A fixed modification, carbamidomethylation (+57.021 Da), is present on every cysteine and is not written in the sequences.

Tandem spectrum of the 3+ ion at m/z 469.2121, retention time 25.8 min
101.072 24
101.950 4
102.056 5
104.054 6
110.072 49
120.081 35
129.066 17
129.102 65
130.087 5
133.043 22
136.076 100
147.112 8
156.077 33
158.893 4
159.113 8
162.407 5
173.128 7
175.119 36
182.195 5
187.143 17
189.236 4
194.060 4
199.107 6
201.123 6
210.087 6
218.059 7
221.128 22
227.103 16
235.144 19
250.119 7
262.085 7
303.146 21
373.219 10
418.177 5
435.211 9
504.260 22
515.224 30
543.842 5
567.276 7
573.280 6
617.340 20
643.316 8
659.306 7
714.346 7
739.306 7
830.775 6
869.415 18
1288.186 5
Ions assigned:
156.077 y1
303.146 y2
418.177 y3
515.224 y4
643.316 y5
869.415 y7
435.211 y7++
129.066 b2
101.072 a2
567.276 internal-PEKPD
714.346 internal-PEKPDF
102.056 imm. E
110.072 imm. H
120.081 imm. F
133.043 imm. C(cam)
ID: AGCTFPEKPDFH
Estimated confidence: 0.99
Modified residues: only the fixed ones | Elemental formula: C63H88N16O19S | Error: +0.9 ppm | Intensity explained: 39% | Cleavages seen: 7 of 11 | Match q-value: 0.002 | Organism: Salmo salar | Neutral mass: 1404.614 Da

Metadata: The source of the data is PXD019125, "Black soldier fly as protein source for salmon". The sample was sourced from Salmo salar. Skin mucus soluble protein (20 µg in PBS, pH 8 with ammonium bicarbonate) digested with trypsin overnight; nanoLC (Ultimate 3000) coupled to Q Exactive LC-MS/MS; MaxQuant label-free (MaxLFQ) quantification against salmon proteome. Proteins were subjected to digestion with trypsin. Setup: Q Exactive, HCD.